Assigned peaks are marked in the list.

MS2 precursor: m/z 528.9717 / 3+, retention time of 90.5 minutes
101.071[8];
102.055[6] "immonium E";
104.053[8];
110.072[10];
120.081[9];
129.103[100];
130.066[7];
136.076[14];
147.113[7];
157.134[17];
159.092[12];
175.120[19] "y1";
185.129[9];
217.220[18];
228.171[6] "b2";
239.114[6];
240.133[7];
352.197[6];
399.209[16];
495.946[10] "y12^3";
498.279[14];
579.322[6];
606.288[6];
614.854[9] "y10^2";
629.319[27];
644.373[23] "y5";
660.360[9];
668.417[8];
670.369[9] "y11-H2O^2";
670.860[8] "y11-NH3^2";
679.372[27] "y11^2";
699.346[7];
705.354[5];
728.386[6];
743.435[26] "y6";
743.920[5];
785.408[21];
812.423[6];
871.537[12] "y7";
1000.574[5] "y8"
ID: VKEDLEKVNEILR
Assignment confidence: 99%
Precursor mass error: +3.2 ppm; Bond coverage: 8 of 12; From protein: Ankyrin-2 (ANK2, Q01484); Position in protein: 1555-1567; Protein's organism: Homo sapiens; Measured neutral mass: 1583.893 Da
Probably mixed in: LAQENGWGVMVSHR/3 at m/z 528.60, with b2 at 185.129, y3 at 399.209, y4 at 498.279, y5 at 629.319, y6 at 728.386, y7 at 785.408

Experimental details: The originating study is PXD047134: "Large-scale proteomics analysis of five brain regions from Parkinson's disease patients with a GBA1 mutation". The sample is from Homo sapiens. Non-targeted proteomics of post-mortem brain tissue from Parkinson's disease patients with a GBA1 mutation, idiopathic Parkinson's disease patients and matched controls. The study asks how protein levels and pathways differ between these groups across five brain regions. The sample: material: brain tissue; clinical group: idiopathic Parkinson's disease. Proteins were proteolysed with trypsin. For these measurements the instrument was Q Exactive HF and fragmentation was done by HCD.